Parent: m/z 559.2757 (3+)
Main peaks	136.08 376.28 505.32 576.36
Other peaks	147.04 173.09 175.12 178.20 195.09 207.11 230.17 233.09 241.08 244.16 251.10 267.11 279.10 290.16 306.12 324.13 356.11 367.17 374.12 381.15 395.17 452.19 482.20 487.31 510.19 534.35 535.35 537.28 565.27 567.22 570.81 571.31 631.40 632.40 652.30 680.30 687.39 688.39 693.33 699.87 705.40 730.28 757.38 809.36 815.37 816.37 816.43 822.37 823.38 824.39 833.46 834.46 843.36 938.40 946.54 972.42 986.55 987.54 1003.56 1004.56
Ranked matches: {"YDAGEHGLQEAEK(tmt)": "very strong"}
Formula: C69[13C]4H111N18[15N]O26
Mass error: +0.0 ppm
Bonds covered: 9 of 12
Annotated peaks: y1 at 376.28, y2 at 505.32, y3 at 576.36, y4 at 705.40, y5 at 833.46, y6 at 946.54, y7 at 1003.56, y8²⁺ at 570.81, b2 at 279.10, b7 at 730.28, b8 at 843.36, y2-H2O at 487.31, y2-H2O²⁺ at 244.16, y4-H2O at 687.39, y5-NH3 at 816.43, a2 at 251.10, a8 at 815.37, int(HG) at 195.09, int(EH) at 267.11, int(GEH-H2O) at 306.12, int(GEH) at 324.13, int(GEHG) at 381.15, int(AGEH) at 395.17, immonium Y at 136.08, intact tag at 230.17

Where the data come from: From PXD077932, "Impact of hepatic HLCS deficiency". Organism(s): Mus musculus. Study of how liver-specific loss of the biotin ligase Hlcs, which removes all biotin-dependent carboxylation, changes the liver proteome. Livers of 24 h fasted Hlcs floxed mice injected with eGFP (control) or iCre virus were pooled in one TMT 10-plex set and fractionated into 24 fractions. Recorded for this sample: run type: fraction series; material: liver; genotype: Hlcs floxed; time: 24 h fasted; tmt mix: eGFP-injected control and iCre-injected Hlcs liver knockout; fraction: 17. Proteins were proteolysed with trypsin. Peptides were fragmented with HCD and the spectra were recorded on Orbitrap Fusion Lumos.